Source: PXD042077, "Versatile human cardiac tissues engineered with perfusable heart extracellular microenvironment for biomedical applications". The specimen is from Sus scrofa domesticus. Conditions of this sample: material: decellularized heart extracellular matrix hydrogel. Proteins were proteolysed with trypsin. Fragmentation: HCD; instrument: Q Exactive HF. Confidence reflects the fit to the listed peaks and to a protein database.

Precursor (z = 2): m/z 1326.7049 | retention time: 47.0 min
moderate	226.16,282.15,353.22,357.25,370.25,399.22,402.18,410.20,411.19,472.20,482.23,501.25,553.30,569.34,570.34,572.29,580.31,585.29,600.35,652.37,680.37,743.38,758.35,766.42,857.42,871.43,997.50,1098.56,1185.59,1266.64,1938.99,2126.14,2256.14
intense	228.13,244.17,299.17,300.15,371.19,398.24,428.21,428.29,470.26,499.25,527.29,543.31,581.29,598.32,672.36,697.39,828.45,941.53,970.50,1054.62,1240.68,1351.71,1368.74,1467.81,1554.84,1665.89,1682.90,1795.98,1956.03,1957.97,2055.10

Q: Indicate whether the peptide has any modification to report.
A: Yes, the peptide has carbamidomethylation on C8.

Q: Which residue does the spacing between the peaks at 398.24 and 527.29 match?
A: A gap of 129.05 fits glutamate (E), residue mass 129.04.

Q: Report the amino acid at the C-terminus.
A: K, that is, lysine.

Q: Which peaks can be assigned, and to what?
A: 226.16 = y2-H2O; 228.13 = b2; 244.17 = y2; 282.15 = b3-NH3; 299.17 = b3; 357.25 = y3; 370.25 = a4; 371.19 = internal-AVEA; 398.24 = b4; 399.22 = internal-VEAV; 402.18 = internal-C[Carbamidomethyl]LQ; 428.21 = internal-QAVE; 428.29 = y4; 501.25 = internal-VC[Carbamidomethyl]LQ; 527.29 = b5; 543.31 = y5; 580.31 = b6-H2O; 581.29 = b6-NH3; 598.32 = b6; 672.36 = y6; 697.39 = b7; 828.45 = y8; 857.42 = b8; 941.53 = y9; 970.50 = b9; 1054.62 = y10; 1098.56 = b10; 1185.59 = b11; 1240.68 = y12; 1351.71 = y13-NH3; 1368.74 = y13; 1467.81 = y14; 1554.84 = y15; 1665.89 = y16-NH3; 1682.90 = y16; 1795.98 = y17; 1938.99 = y18-NH3; 1956.03 = y18; 2126.14 = y20

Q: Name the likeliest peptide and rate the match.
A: VQAVEAVC[Carbamidomethyl]LQSVQGELLGVEDALPK - secure, 99%

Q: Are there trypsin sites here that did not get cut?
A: None were missed.